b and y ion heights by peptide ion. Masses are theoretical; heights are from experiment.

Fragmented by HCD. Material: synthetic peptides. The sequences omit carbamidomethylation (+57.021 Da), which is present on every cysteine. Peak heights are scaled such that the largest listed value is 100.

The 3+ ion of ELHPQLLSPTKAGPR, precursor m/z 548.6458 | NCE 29
175.1190  6 = y1,
264.6663  4 = y5^2,
329.1932  9 = y3,
359.6978  1 = b6^2,
363.7165  29 = y7^2,
380.1928  42 = b3,
400.2303  26 = y4,
407.2325  12 = y8^2,
459.7558  2 = b8^2,
463.7745  1 = y9^2,
520.3166  5 = y10^2,
528.3253  13 = y5,
584.3458  7 = y11^2,
605.3042  5 = b5,
629.3729  14 = y6,
632.8723  100 = y12^2,
658.3721  4 = b12^2,
701.4017  28 = y13^2,
718.3882  13 = b6,
726.4257  31 = y7,
813.4577  30 = y8,
831.4723  8 = b7,
918.5043  9 = b8,
926.5418  10 = y9,
1039.6259  9 = y10

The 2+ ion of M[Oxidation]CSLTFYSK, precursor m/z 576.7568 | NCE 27
147.1128  23 = y1,
234.1448  80 = y2,
308.0733  85 = b2,
323.1658  1 = y5^2,
379.7078  1 = y6^2,
395.1053  23 = b3,
397.2082  66 = y3,
423.2238  1 = y7^2,
503.2391  6 = y8^2,
508.1894  4 = b4,
544.2766  52 = y4,
609.2371  6 = b5,
645.3243  61 = y5,
756.3055  4 = b6,
758.4083  38 = y6,
845.4404  100 = y7,
919.3688  2 = b7,
1005.4710  24 = y8

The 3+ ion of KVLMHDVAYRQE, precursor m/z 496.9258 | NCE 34
148.0604  28 = y1,
228.1707  5 = b2,
276.1190  5 = y2,
298.1454  1 = y4^2,
305.1807  14 = b5^2,
333.6639  1 = y5^2,
341.2547  3 = b3,
362.6942  65 = b6^2,
383.1981  3 = y6^2,
412.2284  6 = b7^2,
432.2201  15 = y3,
447.7469  2 = b8^2,
472.2952  13 = b4,
509.2411  86 = y8^2,
574.7613  24 = y9^2,
595.2834  45 = y4,
607.3292  3 = b10^2,
609.3541  4 = b5,
631.3033  29 = y10^2,
666.3206  100 = y5,
671.3585  1 = b11^2,
680.8375  39 = y11^2,
724.3810  8 = b6,
765.3890  50 = y6,
823.4495  1 = b7,
880.4159  51 = y7,
1017.4749  12 = y8,
1148.5153  5 = y9,
1261.5994  1 = y10

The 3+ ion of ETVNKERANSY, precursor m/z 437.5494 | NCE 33
182.0812  100 = y1,
231.0975  9 = b2,
269.1132  27 = y2,
429.2274  7 = b7^2,
434.2196  6 = y7^2,
491.2411  16 = y8^2,
521.7675  12 = b9^2,
540.7753  8 = y9^2,
565.2834  6 = b10^2,
591.2991  6 = y10^2,
610.2944  8 = y5,
739.3369  18 = y6,
867.4319  11 = y7,
981.4749  11 = y8